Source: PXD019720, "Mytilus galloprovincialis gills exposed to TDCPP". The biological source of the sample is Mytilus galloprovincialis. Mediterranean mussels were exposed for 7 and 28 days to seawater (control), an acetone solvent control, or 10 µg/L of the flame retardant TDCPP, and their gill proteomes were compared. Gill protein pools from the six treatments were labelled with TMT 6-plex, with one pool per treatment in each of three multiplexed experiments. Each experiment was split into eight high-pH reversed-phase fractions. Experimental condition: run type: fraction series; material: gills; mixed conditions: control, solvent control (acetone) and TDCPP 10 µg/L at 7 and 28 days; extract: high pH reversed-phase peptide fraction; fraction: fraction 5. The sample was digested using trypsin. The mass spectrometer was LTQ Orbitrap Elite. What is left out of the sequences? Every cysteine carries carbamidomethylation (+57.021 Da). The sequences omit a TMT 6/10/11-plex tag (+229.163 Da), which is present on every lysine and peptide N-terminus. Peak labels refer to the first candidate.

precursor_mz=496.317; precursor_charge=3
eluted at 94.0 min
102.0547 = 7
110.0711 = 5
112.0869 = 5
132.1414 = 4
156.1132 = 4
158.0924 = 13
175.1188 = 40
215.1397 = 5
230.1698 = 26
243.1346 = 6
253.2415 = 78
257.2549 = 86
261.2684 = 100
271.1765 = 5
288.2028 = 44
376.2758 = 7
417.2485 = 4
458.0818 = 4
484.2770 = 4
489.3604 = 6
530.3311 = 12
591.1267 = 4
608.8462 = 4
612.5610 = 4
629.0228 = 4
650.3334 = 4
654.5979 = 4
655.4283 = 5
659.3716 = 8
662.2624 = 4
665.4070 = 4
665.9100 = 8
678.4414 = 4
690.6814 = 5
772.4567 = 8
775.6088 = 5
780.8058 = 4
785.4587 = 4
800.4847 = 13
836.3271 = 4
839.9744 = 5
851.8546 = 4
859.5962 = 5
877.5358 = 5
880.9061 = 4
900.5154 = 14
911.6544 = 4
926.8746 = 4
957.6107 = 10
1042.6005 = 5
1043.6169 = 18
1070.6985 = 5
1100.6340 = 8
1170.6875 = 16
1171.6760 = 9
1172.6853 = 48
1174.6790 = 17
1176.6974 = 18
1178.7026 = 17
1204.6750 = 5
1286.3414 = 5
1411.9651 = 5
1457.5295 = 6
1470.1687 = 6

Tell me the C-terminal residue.
R, arginine.

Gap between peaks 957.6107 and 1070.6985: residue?
They sit 113.0878 apart, and that matches leucine or isoleucine (L/I) (residue mass 113.0841).

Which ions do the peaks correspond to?
102.0547 (E immonium), 112.0869 (R-NH3 immonium), 158.0924 (y(1)-NH3), 175.1188 (y(1)), 230.1698 (tag ion), 271.1765 (y(2)-NH3), 288.2028 (y(2)), 417.2485 (y(3)), 484.2770 (internal QLEI), 530.3311 (y(4)), 659.3716 (y(5)), 772.4567 (y(6)), 900.5154 (y(7)), 957.6107 (b(4)), 1070.6985 (b(5))

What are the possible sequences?
KQLEIEIR (99%)